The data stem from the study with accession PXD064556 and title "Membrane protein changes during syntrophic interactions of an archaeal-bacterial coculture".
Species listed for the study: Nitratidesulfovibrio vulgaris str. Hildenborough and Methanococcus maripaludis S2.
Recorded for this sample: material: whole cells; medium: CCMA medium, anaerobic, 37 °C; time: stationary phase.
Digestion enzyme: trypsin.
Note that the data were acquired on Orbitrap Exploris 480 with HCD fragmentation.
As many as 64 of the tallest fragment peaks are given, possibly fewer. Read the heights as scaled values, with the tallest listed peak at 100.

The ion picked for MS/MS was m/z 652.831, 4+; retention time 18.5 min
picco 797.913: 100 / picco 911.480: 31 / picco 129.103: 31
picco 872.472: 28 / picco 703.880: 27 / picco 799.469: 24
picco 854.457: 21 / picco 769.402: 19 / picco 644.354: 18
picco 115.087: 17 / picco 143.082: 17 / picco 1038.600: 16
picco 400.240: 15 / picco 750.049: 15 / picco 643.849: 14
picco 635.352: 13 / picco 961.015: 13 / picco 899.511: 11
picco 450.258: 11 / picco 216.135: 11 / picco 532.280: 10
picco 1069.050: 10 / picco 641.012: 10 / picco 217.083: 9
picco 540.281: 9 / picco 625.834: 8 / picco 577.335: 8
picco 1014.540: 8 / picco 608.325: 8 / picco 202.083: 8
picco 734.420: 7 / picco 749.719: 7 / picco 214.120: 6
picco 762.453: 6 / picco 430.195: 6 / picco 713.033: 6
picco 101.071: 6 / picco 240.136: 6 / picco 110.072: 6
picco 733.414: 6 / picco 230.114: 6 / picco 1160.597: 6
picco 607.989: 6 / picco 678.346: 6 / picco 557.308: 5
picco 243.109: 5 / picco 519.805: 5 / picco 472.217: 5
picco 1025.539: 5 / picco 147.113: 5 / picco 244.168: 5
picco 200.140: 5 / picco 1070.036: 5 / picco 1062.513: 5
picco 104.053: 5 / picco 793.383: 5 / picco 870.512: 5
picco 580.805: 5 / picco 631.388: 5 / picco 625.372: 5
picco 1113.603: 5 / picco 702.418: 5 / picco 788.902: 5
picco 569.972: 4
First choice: AASNQSEVNIGMVGHVDHGKTSLTR
How sure: 99%
Mods: none
Explained intensity: 60%
Bonds covered: 16 of 24
From protein: Translation initiation factor 2 subunit gamma (eif2g, Q6LXY6)
Protein's organism: Methanococcus maripaludis
Observed mass: 2607.295 Da
Order not fixed by the main ion series: N4-Q5, V13-G14, G19-K20, T21-R25
Ion assignments: {"577.34": "y5", "762.45": "y7", "899.51": "y8", "450.26": "y8^2", "1014.54": "y9", "1113.60": "y10", "557.31": "y10^2", "625.83": "y11^2", "703.88": "y13^2", "769.40": "y14^2", "797.91": "y15^2", "532.28": "y15^3", "854.46": "y16^2", "569.97": "y16^3", "911.48": "y17^2", "607.99": "y17^3", "961.02": "y18^2", "641.01": "y18^3", "1025.54": "y19^2", "1069.05": "y20^2", "713.03": "y20^3", "143.08": "b2", "230.11": "b3", "472.22": "b5", "788.90": "y15-H2O^2", "115.09": "a2", "202.08": "internal-SN", "214.12": "internal-VN", "217.08": "internal-SE", "243.11": "internal-NQ", "430.20": "internal-SEVN", "101.07": "immonium Q", "104.05": "immonium M", "110.07": "immonium H", "608.33": "y17^3 isotope"}